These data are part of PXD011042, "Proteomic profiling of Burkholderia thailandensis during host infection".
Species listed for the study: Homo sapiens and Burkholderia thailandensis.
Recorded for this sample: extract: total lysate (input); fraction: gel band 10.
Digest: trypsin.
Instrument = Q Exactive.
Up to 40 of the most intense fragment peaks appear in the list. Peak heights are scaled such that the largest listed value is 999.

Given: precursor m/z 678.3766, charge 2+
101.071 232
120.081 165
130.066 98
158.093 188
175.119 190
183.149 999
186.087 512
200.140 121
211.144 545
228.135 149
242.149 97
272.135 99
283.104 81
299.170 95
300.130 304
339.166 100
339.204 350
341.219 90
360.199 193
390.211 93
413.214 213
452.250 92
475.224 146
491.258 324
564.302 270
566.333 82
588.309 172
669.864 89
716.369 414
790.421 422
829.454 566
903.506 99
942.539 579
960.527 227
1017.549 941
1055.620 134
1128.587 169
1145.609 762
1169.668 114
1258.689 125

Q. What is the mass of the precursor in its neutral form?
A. The calculation (m/z − 1.00728) × 2 returns 1354.739 Da.

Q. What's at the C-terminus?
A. Arginine [R].

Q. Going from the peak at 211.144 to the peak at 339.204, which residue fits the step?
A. Gap: 128.060 | Match: glutamine (Q) | Residue mass: 128.059

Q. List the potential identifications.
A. PLQGGLLWTQSR - confident

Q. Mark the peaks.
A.
a(2)+	183.149
y(9)+	1017.549
y(10)+	1145.609
b(2)+	211.144
internal QG	186.087
y(6)+	790.421
b(3)+	339.204
y(4)+	491.258
y(10)-H2O++	564.302
imm Q	101.071
y(8)+	960.527
y(1)+	175.119
y(1)-NH3+	158.093
y(10)-NH3+	1128.587
internal GGL	228.135
y(11)+	1258.689
y(7)+	903.506
internal LQ	242.149
internal LQG	299.170
y(3)+	390.211
internal GGLL	341.219
precursor-NH3++	669.864
b(6)+	566.333

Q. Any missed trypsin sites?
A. No missed sites.

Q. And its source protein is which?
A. Gram-negative porin family protein (C7S16_4440, A0AAW9CL64, Burkholderia thailandensis), residues 255 to 266.

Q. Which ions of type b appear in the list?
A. b2, b3 and b6.

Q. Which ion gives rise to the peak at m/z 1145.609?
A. The signal at m/z 1145.609 corresponds to y(10)+, namely the last 10 residues (QGGLLWTQSR), charge 1+.